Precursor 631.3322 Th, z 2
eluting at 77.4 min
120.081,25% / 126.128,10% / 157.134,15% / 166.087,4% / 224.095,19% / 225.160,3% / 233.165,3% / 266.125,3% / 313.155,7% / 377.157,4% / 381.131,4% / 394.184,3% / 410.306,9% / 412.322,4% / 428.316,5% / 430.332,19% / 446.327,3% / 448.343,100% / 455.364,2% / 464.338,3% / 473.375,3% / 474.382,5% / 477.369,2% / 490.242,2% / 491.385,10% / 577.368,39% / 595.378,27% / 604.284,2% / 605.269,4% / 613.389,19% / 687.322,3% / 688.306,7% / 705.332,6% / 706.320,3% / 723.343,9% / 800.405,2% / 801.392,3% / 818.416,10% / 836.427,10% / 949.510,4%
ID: QHQLDTILFF, very high, 99%
Calculated monoisotopic mass: 1260.6503 Da
Precursor mass error: -0.3 ppm
Matched intensity: 23%
Cleavages seen: 6 of 9
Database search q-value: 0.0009
Observed mass: 1260.650 Da
Interpreted peaks: imm F (120.081), y1 (166.087), b2 (266.125), y2 (313.155), b3-NH3 (377.157), b3 (394.184), b4-NH3 (490.242), b5-H2O (604.284), b5-NH3 (605.269), b6-H2O (705.332), b6-NH3 (706.320), b6 (723.343), b7-H2O (818.416), b7 (836.427), b8 (949.510)

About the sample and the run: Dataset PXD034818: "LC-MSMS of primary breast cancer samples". The sample material stems from Homo sapiens. Conditions of this sample: material: primary breast tumour tissue; clinical group: breast cancer; treatment: none (no chemotherapy before resection); extract: MHC class I-associated peptides. Protease: none. Analysis was carried out on Orbitrap Fusion.